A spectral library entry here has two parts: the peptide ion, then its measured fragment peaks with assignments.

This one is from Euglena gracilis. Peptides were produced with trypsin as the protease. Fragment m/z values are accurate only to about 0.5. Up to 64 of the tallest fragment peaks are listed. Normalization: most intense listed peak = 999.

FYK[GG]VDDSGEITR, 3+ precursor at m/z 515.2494
- [257.2,324]
- [276.1,225] (y2)
- [283.1,240] (a2)
- [284.1,255]
- [299.2,276]
- [311.1,358] (b2)
- [345.2,346]
- [352.6,249]
- [389.2,335] (y3)
- [411.2,287]
- [417.2,268]
- [418.2,301]
- [421.2,365]
- [443.2,280]
- [445.2,294]
- [462.2,260]
- [478.7,325]
- [479.1,244]
- [483.7,365]
- [485.2,348] (b7++)
- [505.2,260]
- [506.2,392]
- [507.2,369]
- [518.3,374] (y4)
- [523.2,223]
- [552.3,229]
- [553.2,239] (b3)
- [554.3,306]
- [555.3,245]
- [555.5,410]
- [557.3,242] (y5-H2O)
- [560.2,463]
- [560.3,276]
- [570.8,209]
- [575.3,999] (y5)
- [575.3,242]
- [576.3,437]
- [577.8,377]
- [581.1,273]
- [581.6,359]
- [582.3,203]
- [584.3,377]
- [585.3,341]
- [586.2,208]
- [586.3,253]
- [593.3,309]
- [598.3,237]
- [604.6,346]
- [613.2,289]
- [617.3,316] (y10++)
- [631.3,212]
- [644.3,423]
- [652.3,224] (b4)
- [662.3,726] (y6)
- [664.9,547]
- [717.2,214]
- [768.3,217]
- [811.4,219]
- [826.4,541]
- [845.3,290]
- [856.4,319]
- [892.4,535] (y8)
- [991.5,309] (y9)
- [1008.4,240] (b8-H2O)
Certainty: 0.99

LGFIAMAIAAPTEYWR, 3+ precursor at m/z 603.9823
- [267.1,98]
- [344.1,115] (y2-NH3)
- [352.7,114]
- [372.2,119]
- [426.7,219]
- [428.2,132]
- [444.2,102]
- [462.2,112]
- [464.3,124]
- [501.2,98]
- [515.0,108]
- [524.2,104] (y3)
- [528.3,102]
- [528.3,100]
- [530.3,125]
- [545.3,108]
- [550.3,184]
- [551.3,113]
- [573.3,191]
- [573.3,99]
- [574.6,160]
- [591.3,183]
- [599.8,202]
- [606.3,97]
- [619.1,191]
- [632.8,109]
- [633.3,210] (b6)
- [634.0,124]
- [634.3,132]
- [637.0,136]
- [637.8,126]
- [640.6,141]
- [645.3,108]
- [653.3,184] (y4)
- [654.3,97] (y4 13C)
- [680.5,172]
- [704.4,243] (b7)
- [705.4,178]
- [737.4,105]
- [742.8,97]
- [744.1,102]
- [754.3,252] (y5)
- [755.3,237]
- [776.4,134]
- [817.4,180] (b8)
- [833.4,292] (y6-H2O)
- [846.1,99]
- [849.4,121] (y15++)
- [851.4,999] (y6)
- [852.4,629] (y6 13C)
- [852.4,135]
- [853.4,108]
- [854.4,112]
- [855.4,123]
- [855.4,107]
- [909.3,130]
- [922.4,205] (y7)
- [923.4,226]
- [993.5,567] (y8)
- [994.5,120] (y8 13C)
- [999.4,103]
- [1005.5,107]
- [1106.9,96]
- [1130.3,188]
Certainty: 0.99

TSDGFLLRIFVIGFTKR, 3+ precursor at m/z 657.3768
- [290.0,153]
- [304.7,152] (y5++)
- [432.9,154]
- [468.2,240]
- [527.3,172]
- [551.3,239] (y4)
- [575.8,231] (b10++)
- [584.0,167]
- [585.8,179]
- [586.6,173]
- [594.8,153]
- [603.6,152]
- [608.3,940] (y5)
- [609.3,167] (y5 13C)
- [609.3,207]
- [619.9,157]
- [623.3,163]
- [625.8,234] (b11++)
- [631.5,210]
- [637.6,161]
- [651.7,191] (precursor-H2O+++)
- [652.4,151]
- [653.6,206]
- [654.5,162]
- [659.7,191]
- [665.5,153]
- [667.3,155]
- [675.4,230] (y11++)
- [675.9,167]
- [681.2,171]
- [682.3,172] (b12++)
- [689.5,163]
- [698.3,163]
- [709.2,179]
- [715.0,157]
- [721.4,700] (y6)
- [722.4,173] (y6 13C)
- [731.9,636] (y12++)
- [732.5,250]
- [751.2,159]
- [756.0,170]
- [767.9,206]
- [779.2,155]
- [795.1,154]
- [805.5,270] (y13++)
- [806.0,166]
- [820.5,627] (y7)
- [834.0,586] (y14++)
- [835.0,177]
- [848.2,157]
- [848.4,157]
- [880.7,186]
- [891.5,999] (y15++)
- [892.0,449]
- [892.5,179]
- [918.0,176]
- [935.0,335]
- [935.5,414] (y16++)
- [948.0,150]
- [951.5,154]
- [992.0,225]
- [1016.5,212]
- [1023.8,149]
- [1318.6,155]
Certainty: 0.99